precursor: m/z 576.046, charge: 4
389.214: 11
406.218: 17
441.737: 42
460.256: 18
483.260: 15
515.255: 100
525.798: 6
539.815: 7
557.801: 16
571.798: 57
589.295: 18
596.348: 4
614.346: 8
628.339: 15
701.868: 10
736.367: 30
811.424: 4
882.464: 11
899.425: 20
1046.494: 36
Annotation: 389.214 (y4), 460.256 (y5 +A), 589.295 (y6 +E), 736.367 (y7 +F), 899.425 (y8 +Y), 1046.494 (y9 +F), 811.424 (b7), 406.218 (b7++), 882.464 (b8 +A), 441.737 (b8++), 515.255 (b9++ +M(ox)), 571.798 (b10++ +L), 628.339 (b11++ +I), 701.868 (b12++ +F)
Likeliest peptide: HSRLAM(ox)VAM(ox)LIFYFEAGQGK - 99%
PTMs: oxidation on M6 and oxidation on M9; Elemental formula: C104H161N27O28S2; Calculated monoisotopic mass: 2300.1446 Da; Explained intensity: 87%; Backbone bonds with an ion: 10 of 19; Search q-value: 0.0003; Neutral mass: 2300.155 Da

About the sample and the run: Sample organism: Arabidopsis thaliana. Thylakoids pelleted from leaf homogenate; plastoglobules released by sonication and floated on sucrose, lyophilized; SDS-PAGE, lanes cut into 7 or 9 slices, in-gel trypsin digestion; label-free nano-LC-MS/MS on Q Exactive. Sample conditions: strain: Col-0; time: 2.5 weeks growth; medium: soil, 16 hour photoperiod. The protein sample was treated with trypsin for digestion. These spectra were measured on Q Exactive.